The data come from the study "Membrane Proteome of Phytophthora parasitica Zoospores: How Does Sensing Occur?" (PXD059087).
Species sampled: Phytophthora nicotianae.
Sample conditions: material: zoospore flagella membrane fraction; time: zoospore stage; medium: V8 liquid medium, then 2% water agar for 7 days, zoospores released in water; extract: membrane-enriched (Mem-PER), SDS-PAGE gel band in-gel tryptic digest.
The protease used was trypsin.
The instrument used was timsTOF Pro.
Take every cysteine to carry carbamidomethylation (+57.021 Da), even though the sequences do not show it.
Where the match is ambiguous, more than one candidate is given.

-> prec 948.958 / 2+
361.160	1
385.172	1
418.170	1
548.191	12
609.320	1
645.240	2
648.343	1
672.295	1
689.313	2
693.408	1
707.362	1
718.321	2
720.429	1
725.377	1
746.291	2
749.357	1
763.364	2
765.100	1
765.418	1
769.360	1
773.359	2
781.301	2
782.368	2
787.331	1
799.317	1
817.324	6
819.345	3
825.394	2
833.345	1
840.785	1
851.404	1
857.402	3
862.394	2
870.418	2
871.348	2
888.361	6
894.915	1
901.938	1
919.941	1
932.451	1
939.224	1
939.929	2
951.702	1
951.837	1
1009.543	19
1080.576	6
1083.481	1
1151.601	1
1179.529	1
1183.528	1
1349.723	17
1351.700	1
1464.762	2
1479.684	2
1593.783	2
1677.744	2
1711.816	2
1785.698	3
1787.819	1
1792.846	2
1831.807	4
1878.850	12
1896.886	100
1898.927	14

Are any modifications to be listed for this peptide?
No, none to report.

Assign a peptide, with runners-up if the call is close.
TDSEDPTAAPFGVVAYEK
Confidence: very strong

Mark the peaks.
385.172 is int DPTA | 548.191 is b5 | 609.320 is y5 | 645.240 is b6 | 746.291 is b7 | 765.418 is y7 | 799.317 is b8-H2O | 817.324 is b8 | 888.361 is b9 | 939.929 is parent-H2O(2+) | 1009.543 is y9 | 1080.576 is y10 | 1151.601 is y11 | 1349.723 is y13 | 1464.762 is y14 | 1593.783 is y15 | 1896.886 is parent

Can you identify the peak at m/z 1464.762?
m/z 1464.762, ion y14, the last 14 residues (DPTAAPFGVVAYEK), charge 1+.

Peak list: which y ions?
y5, y7, y9, y10, y11, y13, y14 and y15.

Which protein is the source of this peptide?
40S ribosomal protein S23 (AM587_10005545, A0A0W8DJX0), residues 481 to 498; the same sequence is also encoded elsewhere (other genes: 4).

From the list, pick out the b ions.
b5, b6, b7, b8 and b9.